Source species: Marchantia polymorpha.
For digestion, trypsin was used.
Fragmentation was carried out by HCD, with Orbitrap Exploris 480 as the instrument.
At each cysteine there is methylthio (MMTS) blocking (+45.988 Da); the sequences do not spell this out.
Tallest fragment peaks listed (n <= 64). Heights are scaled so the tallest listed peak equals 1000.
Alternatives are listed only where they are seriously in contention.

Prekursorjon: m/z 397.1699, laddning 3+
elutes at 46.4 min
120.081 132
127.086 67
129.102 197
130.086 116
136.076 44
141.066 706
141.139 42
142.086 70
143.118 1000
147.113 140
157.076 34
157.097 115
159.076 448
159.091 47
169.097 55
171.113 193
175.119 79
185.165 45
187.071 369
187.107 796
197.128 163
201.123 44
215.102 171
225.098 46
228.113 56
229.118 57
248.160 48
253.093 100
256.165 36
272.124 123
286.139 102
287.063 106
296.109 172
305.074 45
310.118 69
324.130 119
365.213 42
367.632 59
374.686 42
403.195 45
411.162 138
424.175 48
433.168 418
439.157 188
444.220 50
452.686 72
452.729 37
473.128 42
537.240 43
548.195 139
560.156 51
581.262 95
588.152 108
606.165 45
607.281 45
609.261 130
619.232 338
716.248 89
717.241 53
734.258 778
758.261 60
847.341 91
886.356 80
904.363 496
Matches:
* ADVGLDADHCK (very high)
Modifications: only the fixed ones; Molecular formula: C47H76N14O18S2; Share of listed intensity explained: 73%; Cleavages seen: 9 of 10; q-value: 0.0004; From protein: S-adenosylmethionine synthase (AXG93_2167s1240, A0A176W434); Species: Marchantia polymorpha; Neutral mass: 1188.488 Da; Specificity: one end was not made by the enzyme; Order not fixed by the main ion series: A1-D2
Assigned peaks:
120.081 132 [?]
127.086 67 [?]
129.102 197 [y1-H2O]
130.086 116 [y1-NH3]
136.076 44 [?]
141.066 706 [?]
141.139 42 [?]
142.086 70 [?]
143.118 1000 [internal GL-CO]
147.113 140 [y1]
157.076 34 [?]
157.097 115 [internal VG]
159.076 448 [a2]
159.091 47 [?]
169.097 55 [?]
171.113 193 [internal GL]
175.119 79 [?]
185.165 45 [?]
187.071 369 [b2]
187.107 796 [internal DV-CO]
197.128 163 [?]
201.123 44 [internal LD-CO]
215.102 171 [internal DV]
225.098 46 [internal DH-CO]
228.113 56 [?]
229.118 57 [internal LD]
248.160 48 [?]
253.093 100 [internal DH]
256.165 36 [?]
272.124 123 [internal DVG]
286.139 102 [b3]
287.063 106 [internal HC]
296.109 172 [y2]
305.074 45 [?]
310.118 69 [y5(2+)]
324.130 119 [internal ADH]
365.213 42 [?]
367.632 59 [y6(2+)]
374.686 42 [?]
403.195 45 [?]
411.162 138 [?]
424.175 48 [y7(2+)]
433.168 418 [y3]
439.157 188 [internal DADH]
444.220 50 [?]
452.686 72 [y8(2+)]
452.729 37 [?]
473.128 42 [internal ADHC]
537.240 43 [?]
548.195 139 [y4]
560.156 51 [?]
581.262 95 [?]
588.152 108 [?]
606.165 45 [?]
607.281 45 [?]
609.261 130 [?]
619.232 338 [y5]
716.248 89 [y6-H2O]
717.241 53 [?]
734.258 778 [y6]
758.261 60 [?]
847.341 91 [y7]
886.356 80 [y8-H2O]
904.363 496 [y8]